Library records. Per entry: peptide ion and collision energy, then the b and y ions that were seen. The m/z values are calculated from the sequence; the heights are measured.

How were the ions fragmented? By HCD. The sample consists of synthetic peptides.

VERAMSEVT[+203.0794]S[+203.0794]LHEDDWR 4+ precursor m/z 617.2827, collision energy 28
	175.119,0.010 y1
	361.198,1.000 y2
	429.180,0.110 y6^2
	451.724,0.010 b8^2
	476.225,0.050 y3
	485.723,0.030 y7^2
	591.252,0.030 y4
	720.295,0.090 y5
	803.372,0.080 b7
	857.354,0.140 y6
	902.440,0.050 b8
	970.438,0.020 y7

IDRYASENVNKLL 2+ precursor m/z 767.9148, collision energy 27
	245.186,0.059 y2
	373.281,0.103 y3
	385.219,0.029 b3
	475.222,0.059 b8^2
	487.324,0.059 y4
	524.757,0.059 b9^2
	581.778,0.029 b10^2
	619.320,0.074 b5
	645.826,0.147 b11^2
	653.859,0.074 y11^2
	700.435,0.015 y6
	702.367,1.000 b12^2
	706.352,0.029 b6
	711.373,0.059 y12^2
	835.394,0.074 b7
	949.437,0.132 b8
	1048.506,0.221 b9
	1162.549,0.265 b10
	1290.644,0.074 b11

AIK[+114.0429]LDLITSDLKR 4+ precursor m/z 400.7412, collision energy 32
	175.119,0.170 y1
	185.128,0.090 b2
	208.653,0.120 y3^2
	214.137,0.020 b3^2
	266.166,0.050 y4^2
	303.214,0.110 y2
	309.682,0.150 y5^2
	360.206,0.430 y6^2
	416.298,0.260 y3
	416.748,0.130 y7^2
	427.266,0.140 b3
	473.290,0.030 y8^2
	530.803,0.050 y9^2
	531.325,0.270 y4
	540.350,0.020 b4
	587.346,0.030 y10^2
	618.357,0.570 y5
	655.377,0.070 b5
	719.405,1.000 y6
	768.461,0.050 b6
	832.489,0.180 y7
	945.573,0.020 y8
	1060.600,0.040 y9

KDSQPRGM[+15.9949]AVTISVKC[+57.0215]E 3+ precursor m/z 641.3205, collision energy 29
	148.060,0.357 y1
	244.129,0.071 b2
	308.091,1.000 y2
	436.186,0.357 y3
	535.254,0.143 y4
	543.772,0.214 b10^2
	594.296,0.143 b11^2
	622.286,0.214 y5
	650.838,0.143 b12^2
	694.354,0.429 b13^2
	732.371,0.143 y13^2
	735.371,0.214 y6
	743.888,0.214 b14^2
	807.935,0.143 b15^2
	836.418,0.143 y7
	839.916,0.214 y15^2
	887.951,0.071 b16^2
	897.430,0.357 y16^2

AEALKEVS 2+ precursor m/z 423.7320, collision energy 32
	106.050,0.428 y1
	201.087,1.000 b2
	205.118,0.054 y2
	272.124,0.268 b3
	334.161,0.018 y3
	385.208,0.179 b4
	462.256,0.411 y4
	575.340,0.161 y5
	642.346,0.268 b6
	646.377,0.250 y6
	741.414,0.054 b7
	775.420,0.018 y7

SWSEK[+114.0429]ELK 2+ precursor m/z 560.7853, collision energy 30
	147.113,0.100 y1
	260.197,0.060 y2
	274.119,0.340 b2
	361.151,0.020 b3
	389.239,0.030 y3
	424.230,0.010 y6^2
	517.269,0.050 y7^2
	631.377,0.090 y4
	760.420,0.110 y5
	847.452,1.000 y6
	861.374,0.020 b6
	974.458,0.030 b7
	1033.531,0.010 y7

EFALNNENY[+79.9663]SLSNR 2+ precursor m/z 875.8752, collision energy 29
	175.119,0.180 y1
	277.118,0.340 b2
	348.155,0.500 b3
	376.194,0.500 y3
	576.310,0.510 y5
	702.301,0.140 y11^2
	737.820,0.150 y12^2
	819.340,0.140 y6
	933.383,0.670 y7
	1062.425,0.150 y8
	1176.468,0.730 y9
	1290.511,1.000 y10
	1403.595,0.190 y11

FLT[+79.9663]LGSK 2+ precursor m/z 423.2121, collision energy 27
	147.113,0.270 y1
	202.629,0.030 y4^2
	234.145,0.310 y2
	261.160,0.820 b2
	291.166,0.910 y3
	349.678,0.180 y6^2
	404.250,0.970 y4
	442.174,0.280 b3
	585.264,1.000 y5
	698.348,0.830 y6

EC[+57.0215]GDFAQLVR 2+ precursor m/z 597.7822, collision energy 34
	175.119,0.360 y1
	274.187,0.230 y2
	290.081,0.090 b2
	367.221,0.010 y6^2
	387.271,0.300 y3
	515.330,0.440 y4
	533.261,0.020 y9^2
	586.367,0.780 y5
	733.436,0.710 y6
	848.462,0.240 y7
	905.484,1.000 y8
	1065.515,0.030 y9

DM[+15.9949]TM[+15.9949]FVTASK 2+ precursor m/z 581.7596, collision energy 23
	147.113,0.161 y1
	234.145,0.284 y2
	263.070,0.667 b2
	305.182,0.284 y3
	364.117,0.173 b3
	406.230,0.704 y4
	450.728,0.099 y8^2
	505.298,0.235 y5
	511.153,0.123 b4
	524.246,0.148 y9^2
	652.366,0.407 y6
	658.221,0.099 b5
	757.290,0.148 b6
	799.402,0.346 y7
	858.337,0.062 b7
	900.450,1.000 y8
	929.374,0.049 b8
	1016.406,0.037 b9